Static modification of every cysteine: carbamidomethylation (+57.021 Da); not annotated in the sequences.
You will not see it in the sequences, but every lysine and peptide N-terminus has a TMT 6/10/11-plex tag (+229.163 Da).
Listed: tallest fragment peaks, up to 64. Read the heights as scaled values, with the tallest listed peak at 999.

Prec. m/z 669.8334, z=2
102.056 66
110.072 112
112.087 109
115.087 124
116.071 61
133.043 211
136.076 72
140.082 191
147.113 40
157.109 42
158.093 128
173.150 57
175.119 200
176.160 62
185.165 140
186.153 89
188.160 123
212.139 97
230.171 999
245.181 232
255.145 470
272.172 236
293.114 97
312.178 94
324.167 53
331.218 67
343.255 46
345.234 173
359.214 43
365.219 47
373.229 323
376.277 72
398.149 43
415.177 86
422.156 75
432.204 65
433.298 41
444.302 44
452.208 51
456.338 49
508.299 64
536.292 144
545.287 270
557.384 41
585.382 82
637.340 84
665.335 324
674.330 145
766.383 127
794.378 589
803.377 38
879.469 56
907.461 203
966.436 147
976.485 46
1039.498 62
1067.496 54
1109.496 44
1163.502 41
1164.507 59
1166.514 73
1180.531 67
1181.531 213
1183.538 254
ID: E[+14.0157]YEELCPR
Match probability: 0.90
PTMs: methylation on E1
Molecular formula: C55[13C]4H92N13[15N]O19S
Precursor mass error: +2.5 ppm
Share of listed intensity explained: 66%
From protein: Fibrillin-1 (Fbn1, Q61554)
Location: 1005-1012
Protein's organism: Mus musculus
Ion assignments:
102.056 66 immonium E
110.072 112 ?
112.087 109 immonium R-NH3
115.087 124 ?
116.071 61 ?
133.043 211 immonium C(cam)
136.076 72 immonium Y
140.082 191 ?
147.113 40 ?
157.109 42 y1-H2O+
158.093 128 y1-NH3+
173.150 57 ?
175.119 200 y1+
176.160 62 ?
185.165 140 ?
186.153 89 ?
188.160 123 ?
212.139 97 ?
230.171 999 intact tag
245.181 232 ?
255.145 470 y2-NH3+
272.172 236 y2+
293.114 97 internal YE
312.178 94 ?
324.167 53 ?
331.218 67 ?
343.255 46 ?
345.234 173 a1+
359.214 43 ?
365.219 47 ?
373.229 323 b1+
376.277 72 ?
398.149 43 ?
415.177 86 y3-NH3+
422.156 75 internal YEE
432.204 65 y3+
433.298 41 ?
444.302 44 ?
452.208 51 ?
456.338 49 ?
508.299 64 a2+
536.292 144 b2+
545.287 270 y4+
557.384 41 ?
585.382 82 ?
637.340 84 a3+
665.335 324 b3+
674.330 145 y5+
766.383 127 a4+
794.378 589 b4+
803.377 38 y6+
879.469 56 a5+
907.461 203 b5+
966.436 147 y7+
976.485 46 ?
1039.498 62 a6+
1067.496 54 b6+
1109.496 44 ?
1163.502 41 ?
1164.507 59 ?
1166.514 73 ?
1180.531 67 ?
1181.531 213 ?
1183.538 254 ?

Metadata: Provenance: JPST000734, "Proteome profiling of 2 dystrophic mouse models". The sample comes from Mus musculus. Experimental condition: strain: C57BL/6 background; material: tibialis anterior muscle; health: mixed: healthy and Duchenne muscular dystrophy models; multiplexed genotypes: wild type, mdx, mdx52 (3 mice each); fraction: IEF fraction 48. The peptides result from digestion with trypsin. Fragmentation was carried out by HCD, with Q Exactive as the instrument.